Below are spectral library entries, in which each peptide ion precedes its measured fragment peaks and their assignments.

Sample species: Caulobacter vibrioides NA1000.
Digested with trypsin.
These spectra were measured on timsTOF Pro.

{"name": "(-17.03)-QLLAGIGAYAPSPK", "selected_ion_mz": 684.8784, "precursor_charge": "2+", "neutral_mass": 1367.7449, "data": [[244.16, 5.0], [244.17, 5.5, "y2"], [256.12, 3.0], [303.12, 5.0], [310.21, 2.9, "a3"], [331.20, 3.0], [338.19, 1.7], [338.21, 21.3, "b3"], [340.21, 3.1], [342.19, 2.8], [343.22, 1.7], [350.21, 2.1], [375.17, 1.5], [381.24, 4.3], [409.22, 1.9], [409.24, 35.2, "b4"], [425.02, 1.9], [428.24, 16.8, "y4"], [428.27, 2.2], [434.84, 1.3], [438.90, 1.2], [439.27, 3.0], [452.25, 4.1, "y9(2+)"], [461.23, 2.0], [466.26, 47.2, "b5"], [477.31, 2.4], [481.26, 2.6], [482.30, 2.9], [494.87, 2.9], [499.29, 12.9, "y5"], [500.27, 2.9], [503.23, 1.8], [505.28, 2.1], [507.79, 3.2], [511.23, 1.5], [523.29, 1.7], [533.27, 1.7], [534.36, 1.9], [538.28, 2.0], [545.27, 1.9], [547.25, 1.8], [551.33, 1.6], [551.36, 5.9], [552.35, 3.7], [553.37, 5.4], [572.82, 3.0, "y12(2+)"], [579.34, 7.9, "b6"], [582.35, 1.5], [584.71, 3.2], [589.33, 2.1], [608.37, 2.0], [620.36, 2.5, "y13-18(2+)"], [636.37, 13.5, "b7"], [637.34, 2.6], [637.39, 1.6], [647.32, 4.3], [658.41, 1.2], [662.35, 24.2, "y6"], [662.39, 1.1], [663.31, 1.3], [664.33, 2.5], [673.36, 2.1], [676.88, 3.4], [689.37, 1.4], [690.40, 1.7], [707.41, 5.2, "b8"], [707.43, 2.5], [733.39, 17.2, "y7"], [790.34, 1.1], [790.36, 1.6], [790.41, 100.0, "y8"], [790.56, 1.4], [792.39, 2.5], [829.16, 2.9], [870.47, 1.1, "b9"], [873.44, 1.9], [903.38, 2.3], [903.49, 16.2, "y9"], [930.43, 1.9], [960.51, 34.1, "y10"], [967.48, 1.7], [1031.55, 4.0, "y11"], [1034.55, 1.5]]}
Estimated confidence: very high